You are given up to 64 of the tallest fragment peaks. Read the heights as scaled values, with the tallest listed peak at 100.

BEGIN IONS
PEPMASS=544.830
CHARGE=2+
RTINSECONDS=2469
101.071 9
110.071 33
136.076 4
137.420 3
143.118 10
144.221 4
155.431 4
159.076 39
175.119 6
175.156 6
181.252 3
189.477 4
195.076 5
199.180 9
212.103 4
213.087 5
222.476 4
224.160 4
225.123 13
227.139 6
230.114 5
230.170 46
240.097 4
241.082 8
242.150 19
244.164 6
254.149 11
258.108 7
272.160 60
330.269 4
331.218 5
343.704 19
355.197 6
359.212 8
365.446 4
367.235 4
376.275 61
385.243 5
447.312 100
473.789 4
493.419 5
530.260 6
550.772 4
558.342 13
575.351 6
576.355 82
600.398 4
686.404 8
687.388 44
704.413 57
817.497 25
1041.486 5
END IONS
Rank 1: TGILQEAK[TMT6plex]
How sure: very high
Molecular formula: C45[13C]4H86N11[15N]O15 | Theoretical neutral mass: 1087.6440 Da | Protein match: Synaptopodin-2 (SYNPO2, G1SW82) | Location: 679-686 | Species: Oryctolagus cuniculus | Neutral mass: 1087.645 Da
Matched peaks: 101.071: imm Q | 159.076: b2 | 230.114: int(QE-CO) | 230.170: tag ion | 240.097: int(QE-H2O) | 242.150: int(LQ) | 244.164: a3 | 254.149: b3-H2O | 258.108: int(QE) | 272.160: b3 | 343.704: y4-H2O 2+ | 367.235: b4-H2O | 376.275: y1 | 385.243: b4 | 447.312: y2 | 558.342: y3-H2O | 576.355: y3 | 686.404: y4-H2O | 687.388: y4-NH3 | 704.413: y4 | 817.497: y5

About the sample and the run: Sample source (organism): Oryctolagus cuniculus. Digestion: trypsin. Precursors were fragmented using HCD; instrument: Q Exactive.